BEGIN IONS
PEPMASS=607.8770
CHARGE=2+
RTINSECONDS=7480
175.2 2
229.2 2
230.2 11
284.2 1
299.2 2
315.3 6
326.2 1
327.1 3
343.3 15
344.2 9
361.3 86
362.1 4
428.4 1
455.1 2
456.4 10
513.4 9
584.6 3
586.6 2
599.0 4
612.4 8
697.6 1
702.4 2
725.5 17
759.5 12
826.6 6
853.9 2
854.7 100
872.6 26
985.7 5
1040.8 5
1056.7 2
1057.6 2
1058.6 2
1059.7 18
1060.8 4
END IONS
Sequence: [TMT6plex]-IIGVIEWR, very strong
Molecular formula: C55[13C]4H96N13[15N]O13
Calculated monoisotopic mass: 1213.7386 Da
Precursor mass error: +0.7 ppm
Bond coverage: 7 of 7
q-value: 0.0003
From protein: Citrate lyase alpha chain (PAPYR_9652, A0ABQ8U7X2)
Protein positions: 574-581
Taxon: Paratrimastix pyriformis
Measured neutral mass: 1213.739 Da
Order not shown by the fragments: none
Fragment ions: 175.2 y1; 315.3 a1; 343.3 b1; 361.3 y2; 362.1 y2 M+1; 428.4 a2; 456.4 b2; 513.4 b3; 584.6 a4; 599.0 parent-H2O++; 612.4 b4; 725.5 b5; 759.5 y6; 826.6 a6; 854.7 b6; 872.6 y7; 1040.8 b7

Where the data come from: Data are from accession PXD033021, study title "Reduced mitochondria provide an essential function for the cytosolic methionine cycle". The analysed material came from Paratrimastix pyriformis. Recorded for this sample: material: cells; tmt channels: differential centrifugation subcellular fractions (LOPIT). Proteolysis was carried out with trypsin. Spectra from Orbitrap Fusion, fragmentation method CID. Expect fragment mass errors of up to 0.5 m/z.